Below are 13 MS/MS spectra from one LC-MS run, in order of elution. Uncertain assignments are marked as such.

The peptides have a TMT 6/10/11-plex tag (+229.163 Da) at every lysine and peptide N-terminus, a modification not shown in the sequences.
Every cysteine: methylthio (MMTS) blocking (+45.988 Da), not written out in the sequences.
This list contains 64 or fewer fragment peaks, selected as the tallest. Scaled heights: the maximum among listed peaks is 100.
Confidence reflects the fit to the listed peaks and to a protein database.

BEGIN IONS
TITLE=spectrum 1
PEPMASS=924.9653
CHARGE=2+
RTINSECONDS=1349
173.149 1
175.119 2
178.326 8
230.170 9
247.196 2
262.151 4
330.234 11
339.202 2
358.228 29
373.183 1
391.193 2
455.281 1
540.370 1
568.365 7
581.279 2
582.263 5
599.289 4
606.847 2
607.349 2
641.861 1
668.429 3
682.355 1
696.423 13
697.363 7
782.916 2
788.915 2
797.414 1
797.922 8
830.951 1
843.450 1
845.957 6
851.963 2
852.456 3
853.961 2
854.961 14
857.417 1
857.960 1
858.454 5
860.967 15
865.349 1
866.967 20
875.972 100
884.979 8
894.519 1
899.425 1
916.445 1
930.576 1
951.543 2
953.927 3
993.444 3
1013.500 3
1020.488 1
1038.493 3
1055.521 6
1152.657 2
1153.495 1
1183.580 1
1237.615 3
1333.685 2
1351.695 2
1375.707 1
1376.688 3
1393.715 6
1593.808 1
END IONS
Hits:
- QPLQPTGPS[Phospho]SRESR: weak
- QPLQPTGPSS[Phospho]RESR: weak
The doubt is over which residue is modified.
Ions assigned (first sequence): 875.972 precursor-H3PO4^2+, 358.228 b1, 696.423 b4, 330.234 a1, 230.170 cleaved tag, 697.363 y13-H3PO4^2+, 568.365 b3, 1393.715 y13-H3PO4, 1055.521 y10-H3PO4, 262.151 y2, 668.429 a4, 788.915 b13-H3PO4^2+, 339.202 int PLQ, 175.119 y1, 391.193 y3, 951.543 b7, 1153.495 y10, 894.519 b6, 916.445 precursor-NH3^2+, 455.281 b2, 1183.580 y11-H3PO4, 373.183 y3-H2O, 857.417 y8-H3PO4, 540.370 a3

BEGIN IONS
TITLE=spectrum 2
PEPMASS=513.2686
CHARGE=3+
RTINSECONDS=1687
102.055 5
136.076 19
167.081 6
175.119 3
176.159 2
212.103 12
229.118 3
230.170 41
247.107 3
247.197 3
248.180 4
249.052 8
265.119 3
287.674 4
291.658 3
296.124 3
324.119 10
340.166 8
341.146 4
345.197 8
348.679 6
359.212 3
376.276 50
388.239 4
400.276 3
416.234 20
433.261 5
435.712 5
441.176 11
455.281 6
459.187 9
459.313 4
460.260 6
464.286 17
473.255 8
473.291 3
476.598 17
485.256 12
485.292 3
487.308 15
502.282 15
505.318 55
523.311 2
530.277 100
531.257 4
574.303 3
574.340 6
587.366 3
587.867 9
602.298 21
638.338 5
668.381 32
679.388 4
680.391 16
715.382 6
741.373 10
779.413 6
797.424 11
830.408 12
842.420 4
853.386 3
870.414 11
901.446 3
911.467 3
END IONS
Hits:
- N[Deamidated]ANPNEYEK: very strong
Mods: deamidation on N1
Stretches of unproven order: none
Ions assigned: 530.277 b3, 505.318 y2, 376.276 y1, 230.170 cleaved tag, 668.381 y3, 416.234 b2, 136.076 imm Y, 487.308 y2-H2O, 502.282 a3, 212.103 int NP, 797.424 y4, 870.414 b6, 741.373 b5, 345.197 b1, 779.413 y4-H2O, 102.055 imm E, 842.420 a6, 388.239 a2, 341.146 int PNE, 853.386 b6-NH3, 911.467 y5

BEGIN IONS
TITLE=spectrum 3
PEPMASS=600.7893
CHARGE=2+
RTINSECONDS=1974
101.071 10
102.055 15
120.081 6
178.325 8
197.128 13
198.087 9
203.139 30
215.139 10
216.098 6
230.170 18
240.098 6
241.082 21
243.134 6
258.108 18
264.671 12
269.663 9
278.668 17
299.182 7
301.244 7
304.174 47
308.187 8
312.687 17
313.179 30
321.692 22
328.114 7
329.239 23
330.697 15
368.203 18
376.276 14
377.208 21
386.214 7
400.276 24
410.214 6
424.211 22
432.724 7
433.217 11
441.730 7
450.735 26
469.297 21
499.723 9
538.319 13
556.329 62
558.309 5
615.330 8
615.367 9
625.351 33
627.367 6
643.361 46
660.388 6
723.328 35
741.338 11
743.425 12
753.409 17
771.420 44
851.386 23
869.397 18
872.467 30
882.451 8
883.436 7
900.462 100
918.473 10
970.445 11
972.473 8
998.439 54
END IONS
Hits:
- VAS[Phospho]SSQELA: strong
Mods: phosphorylation on S3
Cleavage: one end was not made by the enzyme
Stretches of unproven order: S3-S5, L8-A9
Ions assigned: 900.462 b7-H3PO4, 556.329 b4-H3PO4, 998.439 b7, 643.361 b5-H3PO4, 771.420 b6-H3PO4, 723.328 b5-H2O, 203.139 y2, 400.276 b2, 851.386 b6-H2O, 329.239 b1, 469.297 b3-H3PO4, 869.397 b6, 230.170 cleaved tag, 258.108 int QE, 102.055 imm E, 741.338 b5, 970.445 a7, 215.139 int EL-CO, 101.071 imm Q, 198.087 int SQ-H2O, 301.244 a1, 216.098 int SQ, 243.134 int EL, 240.098 int QE-H2O

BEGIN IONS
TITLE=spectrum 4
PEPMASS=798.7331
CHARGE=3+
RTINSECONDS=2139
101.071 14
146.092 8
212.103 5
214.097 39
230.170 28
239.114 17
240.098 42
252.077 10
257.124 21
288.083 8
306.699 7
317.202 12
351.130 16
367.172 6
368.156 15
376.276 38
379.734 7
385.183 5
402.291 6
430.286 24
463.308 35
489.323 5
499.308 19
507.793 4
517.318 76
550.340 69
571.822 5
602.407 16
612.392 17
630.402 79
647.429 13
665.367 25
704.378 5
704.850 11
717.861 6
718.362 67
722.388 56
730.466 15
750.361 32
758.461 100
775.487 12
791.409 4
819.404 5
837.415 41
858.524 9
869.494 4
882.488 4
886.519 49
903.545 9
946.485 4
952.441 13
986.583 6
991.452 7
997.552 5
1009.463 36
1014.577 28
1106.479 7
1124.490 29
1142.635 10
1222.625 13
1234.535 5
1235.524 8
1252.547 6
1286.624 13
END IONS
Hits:
- SLSLQQQQQDGDN[Deamidated]GDSSK: very strong
Mods: deamidation on N13
Stretches of unproven order: none
Ions assigned: 758.461 b5, 630.402 b4, 517.318 b3, 550.340 y3, 722.388 y5, 886.519 b6, 837.415 y6, 376.276 y1, 1009.463 y8, 463.308 y2, 1124.490 y9, 230.170 cleaved tag, 1014.577 b7, 665.367 y4, 430.286 b2, 257.124 int QQ, 499.308 b3-H2O, 612.392 b4-H2O, 602.407 a4, 730.466 a5, 101.071 imm Q, 952.441 y7, 317.202 b1, 1142.635 b8, 858.524 a6, 1235.524 y10-NH3, 288.083 int DGD, 991.452 y8-H2O, 1106.479 y9-H2O, 1252.547 y10, 986.583 a7, 402.291 a2, 704.378 y5-H2O, 819.404 y6-H2O, 489.323 a3, 385.183 int QQQ, 997.552 b7-NH3, 1234.535 y10-H2O, 869.494 b6-NH3

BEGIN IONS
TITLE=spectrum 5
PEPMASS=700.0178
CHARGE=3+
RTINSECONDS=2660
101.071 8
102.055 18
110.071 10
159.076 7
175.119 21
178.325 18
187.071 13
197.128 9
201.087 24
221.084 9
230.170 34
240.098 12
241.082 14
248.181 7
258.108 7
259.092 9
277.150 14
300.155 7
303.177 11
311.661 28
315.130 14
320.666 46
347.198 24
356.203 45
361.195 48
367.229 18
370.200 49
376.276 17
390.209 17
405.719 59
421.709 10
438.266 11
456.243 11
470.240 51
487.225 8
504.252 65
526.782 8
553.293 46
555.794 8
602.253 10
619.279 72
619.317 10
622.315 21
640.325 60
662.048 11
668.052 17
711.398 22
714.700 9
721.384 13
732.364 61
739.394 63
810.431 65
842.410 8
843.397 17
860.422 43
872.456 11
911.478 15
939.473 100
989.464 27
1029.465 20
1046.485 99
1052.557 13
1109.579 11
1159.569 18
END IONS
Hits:
- HADSVAELGEQIDNSQR: moderate
Ions assigned: 939.473 b7, 1046.485 y9, 619.279 y5, 810.431 b6, 504.252 y4, 739.394 b5, 732.364 y6, 640.325 b4, 405.719 b6^2+, 470.240 b7^2+, 370.200 b5^2+, 361.195 b5-H2O^2+, 553.293 b3, 320.666 b4^2+, 860.422 y7, 230.170 cleaved tag, 311.661 b4-H2O^2+, 989.464 y8, 201.087 int AE, 711.398 a5, 175.119 y1, 622.315 b4-H2O, 1029.465 y9-NH3, 102.055 imm E, 367.229 b1, 1159.569 y10, 390.209 y3, 843.397 y7-NH3, 911.478 a7, 315.130 int GEQ, 277.150 b3^2+, 1052.557 b8, 721.384 b5-H2O, 187.071 int AD, 240.098 int EQ-H2O, 303.177 y2, 1109.579 b9, 438.266 b2, 110.071 imm H, 602.253 y5-NH3, 421.709 y7-H2O^2+, 526.782 b8^2+, 101.071 imm Q, 487.225 y4-NH3, 842.410 y7-H2O, 159.076 int AD-CO, 300.155 int VAE, 258.108 int EQ

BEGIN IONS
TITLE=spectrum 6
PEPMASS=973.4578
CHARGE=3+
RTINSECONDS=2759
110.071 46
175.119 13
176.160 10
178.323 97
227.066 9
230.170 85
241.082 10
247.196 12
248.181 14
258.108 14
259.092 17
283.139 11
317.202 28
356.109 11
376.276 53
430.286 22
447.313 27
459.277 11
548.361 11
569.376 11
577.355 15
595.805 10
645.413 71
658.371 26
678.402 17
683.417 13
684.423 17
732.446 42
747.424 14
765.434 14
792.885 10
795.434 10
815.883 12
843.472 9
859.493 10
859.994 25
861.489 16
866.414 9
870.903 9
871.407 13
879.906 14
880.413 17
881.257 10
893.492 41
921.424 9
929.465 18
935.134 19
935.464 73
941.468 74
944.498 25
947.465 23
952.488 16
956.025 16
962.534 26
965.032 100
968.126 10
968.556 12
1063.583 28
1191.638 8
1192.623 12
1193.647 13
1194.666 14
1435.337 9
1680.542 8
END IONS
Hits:
- SLFTSQS[Phospho]SGEGEAHQTTESPTAK: weak
- SLFTSQSS[Phospho]GEGEAHQTTESPTAK: weak
The doubt is over which residue is modified.
Ions assigned (first sequence): 230.170 cleaved tag, 645.413 y4, 376.276 y1, 110.071 imm H, 732.446 y5, 893.492 b6, 317.202 b1, 1063.583 y8, 447.313 y2, 962.534 y7, 430.286 b2, 678.402 b4, 861.489 y6, 577.355 b3, 747.424 b5-H2O, 765.434 b5, 258.108 int GEA, 548.361 y3, 843.472 y6-H2O, 1191.638 y9

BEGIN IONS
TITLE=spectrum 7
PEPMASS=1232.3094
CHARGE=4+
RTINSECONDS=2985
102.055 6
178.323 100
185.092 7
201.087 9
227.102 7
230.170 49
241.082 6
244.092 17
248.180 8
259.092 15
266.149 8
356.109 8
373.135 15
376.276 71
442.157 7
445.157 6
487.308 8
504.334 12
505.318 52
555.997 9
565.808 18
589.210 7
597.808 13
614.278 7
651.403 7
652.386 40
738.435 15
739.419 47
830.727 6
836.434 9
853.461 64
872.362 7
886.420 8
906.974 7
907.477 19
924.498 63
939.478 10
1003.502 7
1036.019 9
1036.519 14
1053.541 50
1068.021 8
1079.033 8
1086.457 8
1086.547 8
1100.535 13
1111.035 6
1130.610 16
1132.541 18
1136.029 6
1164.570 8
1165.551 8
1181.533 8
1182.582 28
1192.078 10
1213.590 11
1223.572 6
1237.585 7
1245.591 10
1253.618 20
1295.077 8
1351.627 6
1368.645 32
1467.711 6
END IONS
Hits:
- M[Oxidation]SEKEDQVQRTSEEEPEPS[Phospho]VSENEEVDAEEANSFQK as its M+2 isotope: very weak
- M[Oxidation]SEKEDQVQRTSEEEPEPSVS[Phospho]ENEEVDAEEANSFQK as its M+2 isotope: very weak
- M[Oxidation]SEKEDQVQRTS[Phospho]EEEPEPSVSENEEVDAEEANSFQK as its M+2 isotope: very weak
- M[Oxidation]SEKEDQVQRT[Phospho]SEEEPEPSVSENEEVDAEEANSFQK as its M+2 isotope: very weak
The doubt is over which residue is modified.
Ions assigned (first sequence): 376.276 y1, 230.170 cleaved tag, 1132.541 b15-NH3^2+, 1130.610 b6-CH4SO, 738.435 y4, 373.135 int EDQ, 597.808 b6^2+, 504.334 y2, 1245.591 b17-NH3^2+, 487.308 y2-NH3, 1164.570 y8-NH3, 1068.021 b14-NH3^2+, 651.403 y3, 1003.502 b13-NH3^2+, 102.055 imm E, 445.157 int DAEE

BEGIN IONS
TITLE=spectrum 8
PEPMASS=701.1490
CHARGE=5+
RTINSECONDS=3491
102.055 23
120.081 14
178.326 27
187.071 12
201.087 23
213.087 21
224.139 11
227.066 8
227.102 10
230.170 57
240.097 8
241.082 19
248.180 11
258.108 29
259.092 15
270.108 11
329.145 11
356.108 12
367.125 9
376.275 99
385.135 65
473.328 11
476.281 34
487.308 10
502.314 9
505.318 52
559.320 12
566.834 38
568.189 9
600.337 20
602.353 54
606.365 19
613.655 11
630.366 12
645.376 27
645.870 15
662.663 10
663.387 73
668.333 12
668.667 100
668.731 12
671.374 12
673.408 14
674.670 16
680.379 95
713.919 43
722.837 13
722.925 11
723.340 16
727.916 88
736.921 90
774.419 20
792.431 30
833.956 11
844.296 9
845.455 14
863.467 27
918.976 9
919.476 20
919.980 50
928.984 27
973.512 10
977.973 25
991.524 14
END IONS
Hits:
- VTKSEEASS[Phospho]LPN[Deamidated]GDVAGEAEGAAEGTEK: strong
Mods: phosphorylation on S9 and deamidation on N12
Stretches of unproven order: V1-E5, S9-D14, V15-E20, G21-A22
Ions assigned: 376.275 y1, 680.379 b9-H3PO4^2+, 736.921 b10-H3PO4^2+, 663.387 y4, 385.135 int PN[Deamidated]GD, 230.170 cleaved tag, 602.353 b7^2+, 505.318 y2, 566.834 b6^2+, 792.431 y5, 258.108 int AGE, 863.467 y6, 928.984 b14-H3PO4^2+, 645.376 y4-H2O, 977.973 b14^2+, 102.055 imm E, 201.087 int EA, 213.087 int PN[Deamidated], 774.419 y5-H2O, 241.082 int EE-H2O, 606.365 y3, 259.092 int EE, 645.870 b8^2+, 845.455 y6-H2O, 991.524 y8, 187.071 int GE, 329.145 int AGEA, 270.108 int PN[Deamidated]G, 973.512 y8-H2O, 487.308 y2-H2O, 502.314 b5^2+, 240.097 int AGE-H2O

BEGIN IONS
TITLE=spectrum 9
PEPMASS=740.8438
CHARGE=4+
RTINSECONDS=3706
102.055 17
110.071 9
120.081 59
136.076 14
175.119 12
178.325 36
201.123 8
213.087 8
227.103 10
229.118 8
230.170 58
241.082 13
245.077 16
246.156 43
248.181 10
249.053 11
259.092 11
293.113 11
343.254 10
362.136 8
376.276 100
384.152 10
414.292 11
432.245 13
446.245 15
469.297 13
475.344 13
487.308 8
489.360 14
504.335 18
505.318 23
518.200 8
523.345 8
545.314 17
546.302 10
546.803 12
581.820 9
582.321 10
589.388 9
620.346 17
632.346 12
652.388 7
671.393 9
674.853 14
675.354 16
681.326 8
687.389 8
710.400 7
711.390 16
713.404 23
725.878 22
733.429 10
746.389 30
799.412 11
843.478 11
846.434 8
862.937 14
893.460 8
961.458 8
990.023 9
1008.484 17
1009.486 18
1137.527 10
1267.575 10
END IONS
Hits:
- TDVSNFDEEFTGEAPTLS[Phospho]PPRDAR: moderate
- TDVSNFDEEFTGEAPT[Phospho]LSPPRDAR: very weak
The doubt is over which residue is modified.
Ions assigned (first sequence): 120.081 imm F, 230.170 cleaved tag, 246.156 y2, 746.389 b5, 1009.486 b7 13C, 102.055 imm E, 1008.484 b7, 545.314 b3, 711.390 y6, 675.354 y13-H3PO4^2+ 13C, 446.245 b2, 674.853 y13-H3PO4^2+, 175.119 y1, 546.803 y10-H3PO4^2+ 13C, 632.346 b4, 582.321 y11-H3PO4^2+ 13C, 1137.527 b8, 546.302 y10-H3PO4^2+, 581.820 y11-H3PO4^2+, 893.460 b6

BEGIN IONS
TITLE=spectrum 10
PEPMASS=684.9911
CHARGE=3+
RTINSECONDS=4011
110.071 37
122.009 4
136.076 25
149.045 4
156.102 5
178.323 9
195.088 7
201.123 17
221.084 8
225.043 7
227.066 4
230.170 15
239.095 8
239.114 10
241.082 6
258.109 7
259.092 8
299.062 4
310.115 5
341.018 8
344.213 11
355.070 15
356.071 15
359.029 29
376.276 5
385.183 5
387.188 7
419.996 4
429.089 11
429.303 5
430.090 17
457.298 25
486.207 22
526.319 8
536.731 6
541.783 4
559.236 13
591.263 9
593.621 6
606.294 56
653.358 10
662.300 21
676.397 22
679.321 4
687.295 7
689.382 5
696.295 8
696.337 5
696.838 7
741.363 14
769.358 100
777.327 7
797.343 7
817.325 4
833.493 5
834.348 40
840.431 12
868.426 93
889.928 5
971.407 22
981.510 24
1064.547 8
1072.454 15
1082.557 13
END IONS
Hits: unknown

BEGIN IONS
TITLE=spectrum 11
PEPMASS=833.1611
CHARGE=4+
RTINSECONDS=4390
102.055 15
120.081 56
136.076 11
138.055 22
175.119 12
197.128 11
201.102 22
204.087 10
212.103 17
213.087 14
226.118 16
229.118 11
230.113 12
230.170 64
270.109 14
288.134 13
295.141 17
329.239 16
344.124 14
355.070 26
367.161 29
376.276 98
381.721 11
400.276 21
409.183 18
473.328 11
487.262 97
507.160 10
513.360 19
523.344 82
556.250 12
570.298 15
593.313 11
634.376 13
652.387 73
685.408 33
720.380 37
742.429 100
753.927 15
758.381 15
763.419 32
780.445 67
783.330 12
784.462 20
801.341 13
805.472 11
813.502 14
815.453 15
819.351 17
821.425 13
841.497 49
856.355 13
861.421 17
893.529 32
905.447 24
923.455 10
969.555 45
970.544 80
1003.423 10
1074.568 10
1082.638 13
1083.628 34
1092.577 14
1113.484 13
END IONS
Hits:
- VALGDGVQLPPGDYSTTPGGTLFSTT[Phospho]PGGTR as its M+1 isotope: strong
Mods: phosphorylation on T26
Stretches of unproven order: G4-D5, P10-L22, S24-T26, P27-T30
Ions assigned: 742.429 b6, 487.262 y5, 230.170 cleaved tag, 120.081 imm F, 841.497 b7, 969.555 b8, 685.408 b5, 367.161 int PPGD, 905.447 y9-H3PO4, 400.276 b2, 513.360 b3, 212.103 int PGG, 329.239 b1, 570.298 y6-H3PO4, 758.381 y8-H3PO4, 813.502 a7, 270.109 int PGD, 1082.638 b9, 856.355 y8, 175.119 y1, 136.076 imm Y, 1003.423 y9

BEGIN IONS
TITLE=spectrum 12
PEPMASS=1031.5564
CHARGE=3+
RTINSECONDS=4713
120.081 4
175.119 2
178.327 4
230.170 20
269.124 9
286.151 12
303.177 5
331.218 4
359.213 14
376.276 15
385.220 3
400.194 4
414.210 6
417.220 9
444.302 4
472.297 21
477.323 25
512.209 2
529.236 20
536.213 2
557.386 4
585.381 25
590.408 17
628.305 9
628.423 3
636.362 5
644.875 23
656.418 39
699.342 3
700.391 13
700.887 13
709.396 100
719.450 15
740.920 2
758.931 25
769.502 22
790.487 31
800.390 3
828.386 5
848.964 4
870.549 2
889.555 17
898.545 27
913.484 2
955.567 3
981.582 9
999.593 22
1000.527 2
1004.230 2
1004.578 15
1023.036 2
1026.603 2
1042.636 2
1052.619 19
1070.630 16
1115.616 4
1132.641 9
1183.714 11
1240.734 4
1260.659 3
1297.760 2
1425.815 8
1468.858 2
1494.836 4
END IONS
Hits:
- ELLALETALGGQCVERQDVAEITK as its M+2 isotope: very strong
Mods: only the fixed ones
Stretches of unproven order: none
Ions assigned: 709.396 y10^2+, 656.418 b4, 790.487 y5, 898.545 b6, 585.381 b3, 758.931 y11^2+, 477.323 y2, 644.875 y9^2+, 999.593 b7, 769.502 b5, 472.297 b2, 230.170 cleaved tag, 529.236 int ERQD, 1052.619 b8-H2O, 889.555 y6, 590.408 y3, 1070.630 b8, 1004.578 y7, 376.276 y1, 719.450 y4, 359.213 b1, 700.887 y10-NH3^2+, 700.391 y10-H2O^2+, 286.151 int ER, 1183.714 b9, 1132.641 y8, 981.582 b7-H2O, 1425.815 b12, 414.210 int ERQ, 636.362 y9-NH3^2+, 400.194 int RQD, 444.302 a2, 557.386 a3, 1240.734 b10, 1115.616 y8-NH3, 331.218 a1, 385.220 int VER, 628.423 a4, 1042.636 a8, 1297.760 b11, 870.549 a6

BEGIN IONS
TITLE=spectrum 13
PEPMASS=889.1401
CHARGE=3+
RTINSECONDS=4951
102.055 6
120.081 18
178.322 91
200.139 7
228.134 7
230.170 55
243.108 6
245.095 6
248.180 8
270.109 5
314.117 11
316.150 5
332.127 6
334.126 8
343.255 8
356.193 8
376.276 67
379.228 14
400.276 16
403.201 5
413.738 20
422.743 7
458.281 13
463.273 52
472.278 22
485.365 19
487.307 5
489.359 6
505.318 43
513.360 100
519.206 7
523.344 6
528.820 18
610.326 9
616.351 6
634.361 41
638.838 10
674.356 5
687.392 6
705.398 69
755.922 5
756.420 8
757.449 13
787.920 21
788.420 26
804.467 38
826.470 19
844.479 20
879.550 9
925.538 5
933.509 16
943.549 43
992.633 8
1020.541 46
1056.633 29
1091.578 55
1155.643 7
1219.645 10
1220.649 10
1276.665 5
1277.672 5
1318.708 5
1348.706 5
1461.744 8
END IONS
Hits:
- LGIPM[Oxidation]SVLM[Dioxidation]GANIASEVAEEK: strong
Mods: oxidation on M5 and dioxidation on M9
Stretches of unproven order: P4-M5, M9-A11, N12-I13
Ions assigned: 513.360 b3, 705.398 y4, 376.276 y1, 1091.578 y8, 230.170 cleaved tag, 1020.541 y7, 943.549 b7, 505.318 y2, 634.361 y3, 804.467 y5, 1056.633 b8, 844.479 b6, 826.470 b6-H2O, 485.365 a3, 933.509 y6, 400.276 b2, 757.449 b5, 314.117 int PM[Oxidation]S-H2O, 879.550 b7-CH4SO, 356.193 int GANI, 343.255 b1, 992.633 b8-CH4SO, 228.134 int NI, 200.139 int NI-CO, 332.127 int PM[Oxidation]S, 687.392 y4-H2O, 245.095 int PM[Oxidation], 102.055 imm E, 616.351 y3-H2O, 243.108 int GAN, 1318.708 y10, 487.307 y2-H2O, 316.150 int SEV, 925.538 b7-H2O

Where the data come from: The sample under study is from Mus musculus. Experimental condition: strain: C57BL/6J; material: quadriceps muscle; extract: TiO2 phosphopeptide enrichment (acetyl-lysine flow-through); sex: male; mixed groups: young, aged, aged + Corylin, pooled reference. Digestion protease: trypsin. Data were collected on Orbitrap Fusion Lumos.